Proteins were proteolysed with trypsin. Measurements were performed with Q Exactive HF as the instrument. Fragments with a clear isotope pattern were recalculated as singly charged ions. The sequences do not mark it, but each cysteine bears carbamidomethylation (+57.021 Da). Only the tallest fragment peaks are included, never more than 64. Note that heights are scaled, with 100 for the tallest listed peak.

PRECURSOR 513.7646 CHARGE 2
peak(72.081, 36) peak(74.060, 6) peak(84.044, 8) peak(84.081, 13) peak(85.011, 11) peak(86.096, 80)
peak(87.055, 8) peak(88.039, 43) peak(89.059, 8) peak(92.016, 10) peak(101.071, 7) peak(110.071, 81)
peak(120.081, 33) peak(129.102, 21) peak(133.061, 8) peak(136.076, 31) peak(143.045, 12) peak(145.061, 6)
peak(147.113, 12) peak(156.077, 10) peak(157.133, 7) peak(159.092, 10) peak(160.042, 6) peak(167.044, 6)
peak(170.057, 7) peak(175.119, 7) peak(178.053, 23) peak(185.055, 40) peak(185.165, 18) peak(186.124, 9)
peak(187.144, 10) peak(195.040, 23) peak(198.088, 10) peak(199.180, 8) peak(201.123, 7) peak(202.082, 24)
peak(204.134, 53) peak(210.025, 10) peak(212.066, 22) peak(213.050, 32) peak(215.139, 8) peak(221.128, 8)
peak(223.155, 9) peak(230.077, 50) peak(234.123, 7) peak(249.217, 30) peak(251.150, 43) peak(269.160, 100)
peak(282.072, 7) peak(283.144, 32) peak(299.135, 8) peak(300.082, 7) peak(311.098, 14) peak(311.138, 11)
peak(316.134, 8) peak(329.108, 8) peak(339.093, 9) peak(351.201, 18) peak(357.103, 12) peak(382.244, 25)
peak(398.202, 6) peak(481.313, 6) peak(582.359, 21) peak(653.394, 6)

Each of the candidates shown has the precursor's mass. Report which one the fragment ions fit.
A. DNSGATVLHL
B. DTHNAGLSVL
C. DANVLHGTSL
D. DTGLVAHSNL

The answer is A.

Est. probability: 0.99
Assigned peaks: {"72.081": "immonium V", "74.060": "immonium T", "86.096": "immonium L/I", "87.055": "immonium N", "88.039": "a1", "110.071": "immonium H", "145.061": "internal SG", "201.123": "internal TV", "202.082": "a2", "212.066": "b2-H2O", "213.050": "b2-NH3", "230.077": "b2", "251.150": "y2-H2O", "269.160": "y2", "300.082": "b3-NH3", "357.103": "b4-NH3", "382.244": "y3", "481.313": "y4", "582.359": "y5", "653.394": "y6"}